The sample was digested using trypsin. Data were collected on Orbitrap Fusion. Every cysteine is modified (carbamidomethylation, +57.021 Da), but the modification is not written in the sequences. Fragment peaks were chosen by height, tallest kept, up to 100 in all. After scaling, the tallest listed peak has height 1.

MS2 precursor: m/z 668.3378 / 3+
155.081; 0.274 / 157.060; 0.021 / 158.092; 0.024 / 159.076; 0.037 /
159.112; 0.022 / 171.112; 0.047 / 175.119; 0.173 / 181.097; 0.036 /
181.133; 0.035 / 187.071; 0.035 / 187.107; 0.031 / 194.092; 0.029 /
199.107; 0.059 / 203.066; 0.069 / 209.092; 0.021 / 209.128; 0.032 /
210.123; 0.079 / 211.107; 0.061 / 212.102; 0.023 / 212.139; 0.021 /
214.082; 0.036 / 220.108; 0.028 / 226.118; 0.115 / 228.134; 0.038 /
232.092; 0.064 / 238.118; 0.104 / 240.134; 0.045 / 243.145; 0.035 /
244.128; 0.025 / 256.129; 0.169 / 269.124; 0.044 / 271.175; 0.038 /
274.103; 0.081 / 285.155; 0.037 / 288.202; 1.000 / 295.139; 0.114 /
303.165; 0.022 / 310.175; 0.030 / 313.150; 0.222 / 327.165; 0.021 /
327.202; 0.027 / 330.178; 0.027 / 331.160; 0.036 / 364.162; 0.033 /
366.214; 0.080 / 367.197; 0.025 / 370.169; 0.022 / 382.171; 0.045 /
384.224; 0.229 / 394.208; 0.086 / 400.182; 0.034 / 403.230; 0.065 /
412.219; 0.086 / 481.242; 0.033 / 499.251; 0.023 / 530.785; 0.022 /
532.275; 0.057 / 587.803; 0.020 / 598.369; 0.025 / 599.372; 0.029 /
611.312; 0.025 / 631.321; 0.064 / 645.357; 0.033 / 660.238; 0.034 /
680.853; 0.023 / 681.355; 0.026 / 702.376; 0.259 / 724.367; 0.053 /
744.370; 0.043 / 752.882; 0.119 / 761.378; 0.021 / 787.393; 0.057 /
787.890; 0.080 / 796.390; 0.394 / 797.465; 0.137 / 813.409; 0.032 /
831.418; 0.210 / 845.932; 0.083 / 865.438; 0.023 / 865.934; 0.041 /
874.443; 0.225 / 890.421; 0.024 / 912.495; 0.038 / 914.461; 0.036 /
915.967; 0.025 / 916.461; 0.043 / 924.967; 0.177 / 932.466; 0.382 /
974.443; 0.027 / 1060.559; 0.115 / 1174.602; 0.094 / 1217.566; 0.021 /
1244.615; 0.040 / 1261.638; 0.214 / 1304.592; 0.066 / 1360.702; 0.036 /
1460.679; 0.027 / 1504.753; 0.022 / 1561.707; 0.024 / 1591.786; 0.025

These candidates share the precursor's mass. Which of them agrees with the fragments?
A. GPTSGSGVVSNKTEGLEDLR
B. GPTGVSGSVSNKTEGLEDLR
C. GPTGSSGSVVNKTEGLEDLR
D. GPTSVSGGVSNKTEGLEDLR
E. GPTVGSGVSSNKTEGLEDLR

Candidate B, GPTGVSGSVSNKTEGLEDLR.

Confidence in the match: near certain
Ion assignments: 288.202 y(2), 796.390 y(15)^2, 932.466 y(8), 155.081 b(2), 702.376 y(6), 384.224 a(5), 874.443 y(17)^2, 313.150 b(4), 1261.638 y(11), 831.418 y(7), 924.967 y(18)^2, 175.119 y(1), 256.129 b(3), 752.882 y(14)^2, 1060.559 y(9), 226.118 internal GVS-H2O, 295.139 b(4)-H2O, 238.118 b(3)-H2O, 1174.602 y(10), 412.219 b(5), 394.208 b(5)-H2O, 845.932 y(16)^2, 787.890 y(15)-NH3^2, 403.230 y(3), 631.321 y(11)^2, 232.092 internal SGS, 199.107 internal PT, 532.275 y(4), 787.393 y(15)-H2O^2, 724.367 y(13)^2, 171.112 internal GL, 916.461 y(18)-NH3^2, 744.370 y(14)-NH3^2, 865.934 y(17)-NH3^2, 1244.615 y(11)-NH3, 228.134 a(3), 271.175 y(2)-NH3, 285.155 a(4), 159.076 internal TG, 331.160 internal VSGS, 1360.702 y(12), 914.461 y(8)-H2O, 181.097 internal PT-H2O, 214.082 internal SGS-H2O, 187.071 internal EG, 243.145 internal NK, 645.357 y(5), 481.242 b(6)-H2O, 813.409 y(7)-H2O, 187.107 internal VS, 330.178 internal SNK, 681.355 y(12)^2+i, 915.967 y(18)-H2O^2, 1591.786 y(15), 244.128 internal GVS, 158.092 y(1)-NH3, 680.853 y(12)^2, 865.438 y(17)-H2O^2, 499.251 b(6), 159.112 internal VS-CO, 1504.753 y(14), 530.785 y(9)^2, 587.803 y(10)^2